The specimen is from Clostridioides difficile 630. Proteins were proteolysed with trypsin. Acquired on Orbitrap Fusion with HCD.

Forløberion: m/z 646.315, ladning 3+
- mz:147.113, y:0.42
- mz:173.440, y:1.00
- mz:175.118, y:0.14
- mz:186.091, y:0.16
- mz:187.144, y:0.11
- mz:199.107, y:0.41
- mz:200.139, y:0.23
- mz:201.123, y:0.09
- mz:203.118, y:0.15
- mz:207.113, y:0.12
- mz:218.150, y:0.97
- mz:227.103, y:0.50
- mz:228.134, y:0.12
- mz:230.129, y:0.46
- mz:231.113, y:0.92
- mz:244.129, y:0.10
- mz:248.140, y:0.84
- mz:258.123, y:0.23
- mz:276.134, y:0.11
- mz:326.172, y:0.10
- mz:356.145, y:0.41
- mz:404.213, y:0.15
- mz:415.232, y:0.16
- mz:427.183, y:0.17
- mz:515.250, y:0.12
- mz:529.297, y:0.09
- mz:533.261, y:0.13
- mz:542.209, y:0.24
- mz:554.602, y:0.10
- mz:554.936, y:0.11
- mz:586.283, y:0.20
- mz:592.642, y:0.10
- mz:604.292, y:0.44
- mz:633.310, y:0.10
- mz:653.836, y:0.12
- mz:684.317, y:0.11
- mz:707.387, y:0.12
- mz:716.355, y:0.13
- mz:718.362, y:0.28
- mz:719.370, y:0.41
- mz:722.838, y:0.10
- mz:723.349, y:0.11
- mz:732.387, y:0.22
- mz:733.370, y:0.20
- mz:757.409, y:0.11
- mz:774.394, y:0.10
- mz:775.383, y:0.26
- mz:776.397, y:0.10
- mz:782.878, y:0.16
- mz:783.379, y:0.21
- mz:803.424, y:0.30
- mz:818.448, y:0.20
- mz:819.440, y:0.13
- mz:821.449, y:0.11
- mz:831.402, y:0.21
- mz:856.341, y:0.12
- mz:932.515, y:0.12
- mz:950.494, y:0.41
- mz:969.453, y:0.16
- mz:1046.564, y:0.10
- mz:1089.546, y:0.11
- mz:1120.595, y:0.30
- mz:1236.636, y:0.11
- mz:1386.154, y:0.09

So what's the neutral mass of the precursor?
Taking the proton mass 1.00728 off the m/z and then multiplying by 3 gives 1935.923 Da.

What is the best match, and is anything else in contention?
#1 QFPEEADGLFAKAEADAK (99%)

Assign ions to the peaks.
y1 (147.11); y2 (218.15); y4 (404.21); y5 (533.26); y6 (604.29); y7 (732.39); y8 (803.42); y9 (950.49); y11 (1120.60); y13^2+ (653.84); y14^2+ (718.36); y15^2+ (782.88); y16^2+ (831.40); y16^3+ (554.60); b2 (276.13); y2-H2O (200.14); y2-NH3 (201.12); y5-H2O (515.25); y6-H2O (586.28); b2-H2O (258.12); b8-H2O (856.34); a2 (248.14); PEE internal (356.15); PEEA internal (427.18); PEEAD internal (542.21); y16^3+ iso1 (554.94); y15^2+ iso1 (783.38)